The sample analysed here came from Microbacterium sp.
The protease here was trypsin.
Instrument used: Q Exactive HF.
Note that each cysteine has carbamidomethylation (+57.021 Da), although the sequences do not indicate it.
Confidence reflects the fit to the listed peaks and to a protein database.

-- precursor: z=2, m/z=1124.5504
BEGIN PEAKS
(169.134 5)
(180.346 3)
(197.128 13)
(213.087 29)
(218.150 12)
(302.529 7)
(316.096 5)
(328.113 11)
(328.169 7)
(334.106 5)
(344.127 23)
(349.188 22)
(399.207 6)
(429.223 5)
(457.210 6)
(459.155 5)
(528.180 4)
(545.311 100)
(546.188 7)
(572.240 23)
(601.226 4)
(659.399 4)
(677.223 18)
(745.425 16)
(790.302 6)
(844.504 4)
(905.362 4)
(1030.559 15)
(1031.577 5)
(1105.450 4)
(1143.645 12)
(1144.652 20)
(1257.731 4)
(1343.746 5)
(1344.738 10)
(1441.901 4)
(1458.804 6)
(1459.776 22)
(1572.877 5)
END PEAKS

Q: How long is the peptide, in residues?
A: 21 residues long.

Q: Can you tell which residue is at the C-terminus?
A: That is lysine (K).

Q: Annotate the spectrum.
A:
y2+	218.150
y3+	349.188
y5+	545.311
y7+	745.425
y8+	844.504
y10+	1030.559
y11+	1143.645
y13+	1343.746
y14+	1458.804
b3+	334.106
b5+	546.188
b6+	677.223
b7+	790.302
b10+	1105.450
b3-H2O+	316.096
b5-H2O+	528.180
int PV-CO	169.134
int PV	197.128
int DP	213.087
int DPD	328.113
int PVM	328.169
int PDM	344.127
int PVMA	399.207
int PDMI	457.210
int DPDM	459.155
int PDMID	572.240

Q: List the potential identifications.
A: MSDPDMIDSIIDAVSIPVMAK (high, 99%)

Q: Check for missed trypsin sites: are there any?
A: Zero missed sites.

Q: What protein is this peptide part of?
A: Pyridoxal 5'-phosphate synthase subunit PdxS (pdxS, A0AAD3X558, Microbacterium maritypicum), residues 64 to 84.

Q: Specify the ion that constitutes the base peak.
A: The m/z 545.311 peak is y5+, meaning the last 5 residues (PVMAK), charge 1+.